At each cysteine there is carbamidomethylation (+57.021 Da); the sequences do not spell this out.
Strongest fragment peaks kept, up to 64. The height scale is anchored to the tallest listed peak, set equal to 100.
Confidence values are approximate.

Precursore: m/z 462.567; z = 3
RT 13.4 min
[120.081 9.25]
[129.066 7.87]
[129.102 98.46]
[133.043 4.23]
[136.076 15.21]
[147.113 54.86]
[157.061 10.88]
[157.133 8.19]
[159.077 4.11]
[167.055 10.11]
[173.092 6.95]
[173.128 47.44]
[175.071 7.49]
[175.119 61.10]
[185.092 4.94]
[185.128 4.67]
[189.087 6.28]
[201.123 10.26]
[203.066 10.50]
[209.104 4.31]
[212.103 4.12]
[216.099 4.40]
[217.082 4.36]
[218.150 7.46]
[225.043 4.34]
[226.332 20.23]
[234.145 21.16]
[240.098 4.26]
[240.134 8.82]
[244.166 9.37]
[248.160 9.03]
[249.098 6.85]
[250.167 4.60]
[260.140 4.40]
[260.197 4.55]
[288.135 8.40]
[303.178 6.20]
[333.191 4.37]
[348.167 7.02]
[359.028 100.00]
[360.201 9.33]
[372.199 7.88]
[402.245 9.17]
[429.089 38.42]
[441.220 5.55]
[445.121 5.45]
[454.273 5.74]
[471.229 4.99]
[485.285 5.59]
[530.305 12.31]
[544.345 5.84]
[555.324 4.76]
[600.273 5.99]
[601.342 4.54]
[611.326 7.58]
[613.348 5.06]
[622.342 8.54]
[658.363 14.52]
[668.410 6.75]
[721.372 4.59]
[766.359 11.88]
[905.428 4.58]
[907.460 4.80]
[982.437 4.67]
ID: GRQEEQGAQVQR
Posterior probability: 90%
Mods: none
Theoretical neutral mass: 1384.6807 Da
Share of listed intensity explained: 14%
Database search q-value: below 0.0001
Protein: Calcium-binding and coiled-coil domain-containing protein 1 (Calcoco1, Q66HR5)
Neutral mass: 1384.679 Da
Order taken from the database: G1-E4
Peaks accounted for:
ion	m/z
y1 +R	175.12
y2 +Q	303.18
y3 +V	402.25
y4 +Q	530.31
y5 +A	601.34
y6 +G	658.36
b4	471.23
b5 +E	600.27

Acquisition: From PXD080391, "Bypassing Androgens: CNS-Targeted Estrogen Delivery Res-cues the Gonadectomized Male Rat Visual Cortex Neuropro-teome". The biological source of the sample is Rattus norvegicus. Recorded for this sample: strain: Brown Norway; material: visual cortex; treatment: orchiectomy. Proteins were cut into peptides with trypsin. The mass spectrometer used for acquisition was Orbitrap Exploris 480.